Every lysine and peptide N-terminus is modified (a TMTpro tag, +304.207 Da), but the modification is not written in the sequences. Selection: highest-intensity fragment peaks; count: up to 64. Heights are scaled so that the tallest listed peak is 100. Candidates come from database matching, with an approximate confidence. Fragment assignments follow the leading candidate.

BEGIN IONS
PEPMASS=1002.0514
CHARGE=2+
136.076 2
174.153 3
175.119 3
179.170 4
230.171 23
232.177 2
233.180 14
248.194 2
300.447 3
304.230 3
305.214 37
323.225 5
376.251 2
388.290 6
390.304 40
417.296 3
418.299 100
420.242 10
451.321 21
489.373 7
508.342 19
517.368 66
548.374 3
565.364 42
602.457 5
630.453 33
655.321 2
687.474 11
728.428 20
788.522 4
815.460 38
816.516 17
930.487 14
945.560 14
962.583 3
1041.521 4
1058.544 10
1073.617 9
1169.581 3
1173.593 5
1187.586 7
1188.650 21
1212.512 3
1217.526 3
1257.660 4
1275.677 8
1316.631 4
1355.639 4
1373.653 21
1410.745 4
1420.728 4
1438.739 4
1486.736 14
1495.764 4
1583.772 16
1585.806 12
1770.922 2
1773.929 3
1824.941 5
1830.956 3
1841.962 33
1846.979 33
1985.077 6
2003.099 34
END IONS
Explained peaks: 136.076: imm Y, 305.214: cleaved tag, 390.304: a1, 418.299: b1, 451.321: y1, 489.373: a2, 508.342: y2, 517.368: b2, 565.364: y3, 602.457: a3, 630.453: b3, 687.474: b4, 728.428: y4, 788.522: a5, 815.460: y5, 816.516: b5, 930.487: y6, 945.560: b6, 1041.521: y7-NH3, 1058.544: y7, 1073.617: b7, 1169.581: y8-H2O, 1187.586: y8, 1188.650: b8, 1257.660: b9-H2O, 1275.677: b9, 1316.631: y9, 1355.639: y10-H2O, 1373.653: y10, 1410.745: a10, 1420.728: b10-H2O, 1438.739: b10, 1486.736: y11, 1495.764: b11, 1585.806: y12, 2003.099: parent
Matches:
1. IVLGQ(deam)EQDSYGGK, very strong
Modifications: deamidation on Q5; Calculated mass: 2002.0868 Da; Backbone bonds with an ion: 12 of 12; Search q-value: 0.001; Taxon: Homo sapiens; Precursor neutral mass: 2002.088 Da

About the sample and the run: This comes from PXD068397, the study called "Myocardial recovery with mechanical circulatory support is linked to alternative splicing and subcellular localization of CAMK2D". Sample source (organism): Homo sapiens. Proteolytic enzyme: trypsin. The data come from Q Exactive HF-X. Fragment m/z values are singly charged equivalents where a charge could be assigned, and as recorded otherwise.